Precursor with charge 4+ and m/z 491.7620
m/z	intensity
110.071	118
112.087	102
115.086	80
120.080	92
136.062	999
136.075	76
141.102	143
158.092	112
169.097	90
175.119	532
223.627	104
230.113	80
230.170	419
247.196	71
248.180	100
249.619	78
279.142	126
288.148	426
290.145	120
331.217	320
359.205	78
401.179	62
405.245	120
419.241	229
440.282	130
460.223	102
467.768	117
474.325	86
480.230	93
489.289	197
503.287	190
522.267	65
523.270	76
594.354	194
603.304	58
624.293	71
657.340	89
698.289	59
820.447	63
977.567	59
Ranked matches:
#1 (tmt)-ARPGPEPAPATDERDR: 90%
Modified residues: a TMT 6/10/11-plex tag on the N-terminus
Molecular formula: C79[13C]4H135N26[15N]O28
Precursor error: +5.8 ppm
Bond coverage: 7 of 15
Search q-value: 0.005
Protein: Plectin (PLEC, Q15149)
Protein positions: 164-179
Organism: Homo sapiens
Termini: one end was not made by the enzyme
Explained peaks: y1+ = 175.119 | y4++ = 288.148 | intact tag = 230.170 | b6++ = 419.241 | b4-NH3+ = 594.354 | b8++ = 503.287 | b2-NH3+ = 440.282 | y4-H2O++ = 279.142 | y2+ = 290.145 | b7++ = 467.768 | y1-NH3+ = 158.092 | y3++ = 223.627 | R-NH3 immonium = 112.087 | y8++ = 480.230 | b6-NH3+ = 820.447 | internal DER = 401.179

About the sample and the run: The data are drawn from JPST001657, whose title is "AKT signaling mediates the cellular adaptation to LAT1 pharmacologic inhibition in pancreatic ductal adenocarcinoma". The sample material stems from Homo sapiens. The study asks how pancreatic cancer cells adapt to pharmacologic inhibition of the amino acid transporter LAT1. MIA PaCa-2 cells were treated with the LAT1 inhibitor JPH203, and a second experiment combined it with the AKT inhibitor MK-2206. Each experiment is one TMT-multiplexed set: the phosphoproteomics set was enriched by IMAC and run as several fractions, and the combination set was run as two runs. The protein sample was treated with trypsin for digestion. Source instrument: Q Exactive.